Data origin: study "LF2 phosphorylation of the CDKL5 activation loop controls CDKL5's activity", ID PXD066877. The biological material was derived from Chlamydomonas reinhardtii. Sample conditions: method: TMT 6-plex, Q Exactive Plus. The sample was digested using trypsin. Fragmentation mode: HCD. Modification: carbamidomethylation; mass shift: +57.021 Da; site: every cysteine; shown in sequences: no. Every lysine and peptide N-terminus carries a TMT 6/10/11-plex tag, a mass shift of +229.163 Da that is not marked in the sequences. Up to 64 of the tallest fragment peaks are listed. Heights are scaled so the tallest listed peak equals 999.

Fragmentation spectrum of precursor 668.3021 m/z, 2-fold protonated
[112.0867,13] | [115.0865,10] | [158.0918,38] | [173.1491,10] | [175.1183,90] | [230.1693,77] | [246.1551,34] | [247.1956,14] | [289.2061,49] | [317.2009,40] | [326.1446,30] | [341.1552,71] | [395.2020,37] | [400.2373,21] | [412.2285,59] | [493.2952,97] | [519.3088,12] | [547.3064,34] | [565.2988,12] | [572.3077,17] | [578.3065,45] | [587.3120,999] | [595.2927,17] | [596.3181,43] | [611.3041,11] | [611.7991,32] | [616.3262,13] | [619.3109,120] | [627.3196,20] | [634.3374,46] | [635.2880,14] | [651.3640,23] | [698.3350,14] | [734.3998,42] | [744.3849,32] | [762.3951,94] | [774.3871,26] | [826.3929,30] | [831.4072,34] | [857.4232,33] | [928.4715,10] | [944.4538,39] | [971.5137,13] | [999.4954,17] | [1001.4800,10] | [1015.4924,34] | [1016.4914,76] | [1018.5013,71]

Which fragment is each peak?
619.31 → precursor-H3PO4^2
762.40 → b5-CH4SO
175.12 → y1
230.17 → cleaved tag
412.23 → y4-H3PO4
289.21 → a1
634.34 → b4-CH4SO
317.20 → b1
158.09 → y1-NH3
246.16 → y2
547.31 → b3-CH4SO
826.39 → b5
774.39 → y7-H3PO4
400.24 → b2-CH4SO
627.32 → y6-H3PO4
698.34 → b4
112.09 → imm. R-NH3
611.30 → b3

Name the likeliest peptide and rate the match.
SM[Oxidation]FSQPS[Phospho]AR
Chance of being right: 0.99

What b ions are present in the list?
b1, b3, b4 and b5.

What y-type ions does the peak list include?
y1 and y2.

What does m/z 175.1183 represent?
You are looking at y1 at m/z 175.1183, which corresponds to the last residue (R), charge 1+.

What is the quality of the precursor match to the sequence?
Calculated m/z: 668.3019; error: +0.3 ppm.